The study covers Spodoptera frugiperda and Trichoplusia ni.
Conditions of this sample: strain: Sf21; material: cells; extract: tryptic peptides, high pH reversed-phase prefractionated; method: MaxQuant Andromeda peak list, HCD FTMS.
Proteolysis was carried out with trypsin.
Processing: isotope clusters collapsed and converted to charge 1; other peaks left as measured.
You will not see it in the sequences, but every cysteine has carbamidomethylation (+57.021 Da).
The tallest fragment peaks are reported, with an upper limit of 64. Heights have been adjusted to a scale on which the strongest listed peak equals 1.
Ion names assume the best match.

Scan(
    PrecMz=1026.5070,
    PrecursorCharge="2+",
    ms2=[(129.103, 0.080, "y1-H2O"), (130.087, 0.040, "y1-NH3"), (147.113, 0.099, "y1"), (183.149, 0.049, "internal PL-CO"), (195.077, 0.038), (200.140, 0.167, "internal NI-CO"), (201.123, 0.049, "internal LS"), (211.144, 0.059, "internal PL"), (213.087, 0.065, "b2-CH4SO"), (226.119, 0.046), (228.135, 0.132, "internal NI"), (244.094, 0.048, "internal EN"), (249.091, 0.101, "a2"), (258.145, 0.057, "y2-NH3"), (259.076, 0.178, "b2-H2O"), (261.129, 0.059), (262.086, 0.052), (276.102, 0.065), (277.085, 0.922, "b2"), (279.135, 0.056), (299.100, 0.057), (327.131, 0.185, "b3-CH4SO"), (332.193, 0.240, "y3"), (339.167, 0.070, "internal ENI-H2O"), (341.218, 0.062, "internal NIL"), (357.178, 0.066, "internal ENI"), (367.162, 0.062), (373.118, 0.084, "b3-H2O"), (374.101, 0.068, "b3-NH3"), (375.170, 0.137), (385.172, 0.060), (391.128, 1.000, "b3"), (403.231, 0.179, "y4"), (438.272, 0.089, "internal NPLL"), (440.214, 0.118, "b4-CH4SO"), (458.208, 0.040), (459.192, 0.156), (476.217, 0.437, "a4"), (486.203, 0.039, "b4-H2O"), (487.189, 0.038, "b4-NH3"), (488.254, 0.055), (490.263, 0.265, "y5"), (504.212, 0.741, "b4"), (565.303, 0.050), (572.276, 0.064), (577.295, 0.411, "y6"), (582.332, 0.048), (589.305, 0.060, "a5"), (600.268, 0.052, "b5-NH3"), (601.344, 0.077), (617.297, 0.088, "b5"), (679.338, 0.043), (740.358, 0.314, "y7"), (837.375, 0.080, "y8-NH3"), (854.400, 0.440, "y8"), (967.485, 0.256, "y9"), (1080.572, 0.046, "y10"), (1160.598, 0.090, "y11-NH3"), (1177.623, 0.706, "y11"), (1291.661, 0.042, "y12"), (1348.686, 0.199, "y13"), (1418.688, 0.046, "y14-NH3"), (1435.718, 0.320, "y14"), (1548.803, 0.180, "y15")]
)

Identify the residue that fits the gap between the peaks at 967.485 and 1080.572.
Spacing 113.087 -> leucine or isoleucine (L/I), residue mass 113.084.

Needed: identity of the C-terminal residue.
Lysine (K)

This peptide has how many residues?
Residues: 19.

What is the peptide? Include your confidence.
M[Oxidation]ENILSGNPLLNYSSAGQK, probability 99%